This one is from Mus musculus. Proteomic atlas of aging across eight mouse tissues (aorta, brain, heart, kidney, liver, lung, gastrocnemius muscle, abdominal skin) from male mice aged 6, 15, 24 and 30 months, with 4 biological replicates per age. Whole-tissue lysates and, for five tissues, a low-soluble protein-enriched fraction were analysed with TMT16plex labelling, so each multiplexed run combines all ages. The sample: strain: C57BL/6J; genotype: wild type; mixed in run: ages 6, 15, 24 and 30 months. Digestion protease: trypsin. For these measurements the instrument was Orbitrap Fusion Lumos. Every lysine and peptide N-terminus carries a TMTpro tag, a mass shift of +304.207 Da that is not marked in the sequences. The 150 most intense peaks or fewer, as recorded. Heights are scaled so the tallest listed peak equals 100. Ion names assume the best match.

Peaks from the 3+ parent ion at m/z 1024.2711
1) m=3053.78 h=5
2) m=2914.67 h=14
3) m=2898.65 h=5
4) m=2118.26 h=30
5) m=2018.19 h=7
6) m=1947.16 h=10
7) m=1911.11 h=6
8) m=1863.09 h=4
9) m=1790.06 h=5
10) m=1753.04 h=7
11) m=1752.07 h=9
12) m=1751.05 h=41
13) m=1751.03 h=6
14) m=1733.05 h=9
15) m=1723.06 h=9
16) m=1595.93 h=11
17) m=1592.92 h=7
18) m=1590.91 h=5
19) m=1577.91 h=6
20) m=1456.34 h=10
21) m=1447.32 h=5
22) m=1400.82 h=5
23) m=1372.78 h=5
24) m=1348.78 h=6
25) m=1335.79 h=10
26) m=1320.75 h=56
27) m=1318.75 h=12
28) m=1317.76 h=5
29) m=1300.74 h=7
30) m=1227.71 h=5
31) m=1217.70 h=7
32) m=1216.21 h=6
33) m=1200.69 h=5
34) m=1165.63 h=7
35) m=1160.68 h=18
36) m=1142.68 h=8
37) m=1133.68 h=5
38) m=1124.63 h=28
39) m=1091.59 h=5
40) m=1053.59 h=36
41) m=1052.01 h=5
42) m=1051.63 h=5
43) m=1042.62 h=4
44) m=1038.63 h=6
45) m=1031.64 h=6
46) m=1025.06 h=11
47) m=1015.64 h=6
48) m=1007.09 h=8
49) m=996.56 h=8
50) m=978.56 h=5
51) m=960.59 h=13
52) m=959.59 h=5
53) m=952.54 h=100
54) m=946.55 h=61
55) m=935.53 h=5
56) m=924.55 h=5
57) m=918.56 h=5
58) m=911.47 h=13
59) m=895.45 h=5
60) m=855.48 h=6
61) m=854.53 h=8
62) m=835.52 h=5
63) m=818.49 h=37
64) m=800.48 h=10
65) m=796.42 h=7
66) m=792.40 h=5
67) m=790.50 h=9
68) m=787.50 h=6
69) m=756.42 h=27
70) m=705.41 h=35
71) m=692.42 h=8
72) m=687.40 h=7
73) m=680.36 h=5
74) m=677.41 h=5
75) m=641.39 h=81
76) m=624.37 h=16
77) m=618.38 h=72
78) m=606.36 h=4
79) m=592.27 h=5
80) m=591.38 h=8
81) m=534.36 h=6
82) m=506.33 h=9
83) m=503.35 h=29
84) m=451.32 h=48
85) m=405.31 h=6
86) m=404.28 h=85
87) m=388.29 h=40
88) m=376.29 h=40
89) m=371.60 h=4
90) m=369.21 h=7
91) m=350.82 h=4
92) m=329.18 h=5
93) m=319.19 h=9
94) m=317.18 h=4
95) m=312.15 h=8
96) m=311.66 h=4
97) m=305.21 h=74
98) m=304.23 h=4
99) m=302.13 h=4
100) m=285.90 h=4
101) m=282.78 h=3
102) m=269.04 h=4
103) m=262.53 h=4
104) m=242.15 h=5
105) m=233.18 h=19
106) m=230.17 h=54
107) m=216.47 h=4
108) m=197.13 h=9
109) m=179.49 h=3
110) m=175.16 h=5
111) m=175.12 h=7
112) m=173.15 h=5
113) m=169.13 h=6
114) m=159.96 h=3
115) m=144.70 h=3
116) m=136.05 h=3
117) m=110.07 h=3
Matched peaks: y1 +K 451.32; y2 +W[Trp->Kynurenin] 641.39; y3 +D 756.42; y4 +V 855.48; y5 +P 952.54; y6 +T 1053.59; y7 +A 1124.63; y9 +PV 1320.75; y10 +K 1753.04; y12 +GT 1911.11; b1 +V 404.28; b2 +V 503.35; b3 +D 618.38; b4 +S 705.41; b5 +L 818.49; b6 +Q 946.55; b8 +LT 1160.68; b9 +G 1217.70; b10 +T 1318.75; b11 +K 1751.05; b12 2+ +P 924.55; y2-NH3 624.37; b4-H2O 687.40; b5-H2O 800.48; b8-H2O 1142.68; b10-H2O 1300.74; b11-H2O 1733.05; b15-NH3 2+ 1051.63; a1 376.29; a4 677.41; a5 790.50; a6 918.56; a11 1723.06; int. PV-CO 169.13; int. PV 197.13; int. LQ 242.15; int. VDS 302.13; int. PVD 312.15; int. SLQ 329.18; int. PVAT 369.21; int. TK 534.36; int. GTK 591.38; int. TGTK 692.42; intact tag 305.21; b11 13C 1752.07
Call: VVDSLQLTGTKPVATPVDW[Trp->Kynurenin]K, 0.90
Formula: C121[13C]21H235N27[15N]6O40 | Mass error: +0.6 ppm | Intensity explained: 67% | Bond coverage: 18 of 19 | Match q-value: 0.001